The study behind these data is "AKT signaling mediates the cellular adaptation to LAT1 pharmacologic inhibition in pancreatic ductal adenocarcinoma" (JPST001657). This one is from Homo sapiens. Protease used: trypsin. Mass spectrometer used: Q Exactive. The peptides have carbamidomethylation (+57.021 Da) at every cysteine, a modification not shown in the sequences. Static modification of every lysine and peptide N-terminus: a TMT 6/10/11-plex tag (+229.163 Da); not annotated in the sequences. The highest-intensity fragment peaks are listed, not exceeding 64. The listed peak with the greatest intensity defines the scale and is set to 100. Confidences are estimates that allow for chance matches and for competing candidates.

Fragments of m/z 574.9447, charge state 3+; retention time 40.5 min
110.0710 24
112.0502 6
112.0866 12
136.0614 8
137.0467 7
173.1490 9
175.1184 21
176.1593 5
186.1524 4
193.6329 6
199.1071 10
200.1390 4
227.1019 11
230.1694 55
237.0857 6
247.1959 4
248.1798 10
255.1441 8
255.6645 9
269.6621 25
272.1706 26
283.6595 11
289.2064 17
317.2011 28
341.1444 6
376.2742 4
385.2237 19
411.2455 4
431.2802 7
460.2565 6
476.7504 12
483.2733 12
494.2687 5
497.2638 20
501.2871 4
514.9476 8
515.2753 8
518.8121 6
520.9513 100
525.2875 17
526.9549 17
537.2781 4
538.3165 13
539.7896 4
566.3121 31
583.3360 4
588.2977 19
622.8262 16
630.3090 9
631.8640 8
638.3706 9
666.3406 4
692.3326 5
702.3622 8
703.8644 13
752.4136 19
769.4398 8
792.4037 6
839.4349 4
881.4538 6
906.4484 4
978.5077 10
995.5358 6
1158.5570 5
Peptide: SPS(ph)M(ox)PENLNRPR
Confidence in the match: probable
Next best: S(ph)PSM(ox)PENLNRPR (unlikely)
Mods: phosphorylation on S3 and oxidation on M4 | Molecular formula: C65[13C]4H117N21[15N]O25PS | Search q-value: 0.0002 | Measured neutral mass: 1721.812 Da | Order not fixed by the main ion series: P2-M4, P5-E6, N7-R10
Annotated peaks under the best match:
112.0866	imm(R-NH3)
175.1184	y1
230.1694	intact tag
255.1441	y2-NH3
272.1706	y2
289.2064	a1
317.2011	b1
341.1444	internal PEN
385.2237	y6^2
411.2455	y3-NH3
483.2733	b3-H3PO4
525.2875	y4-NH3
630.3090	b4-H3PO4
638.3706	y5-NH3
752.4136	y6-NH3
769.4398	y6
881.4538	y7-NH3
978.5077	y8-NH3
995.5358	y8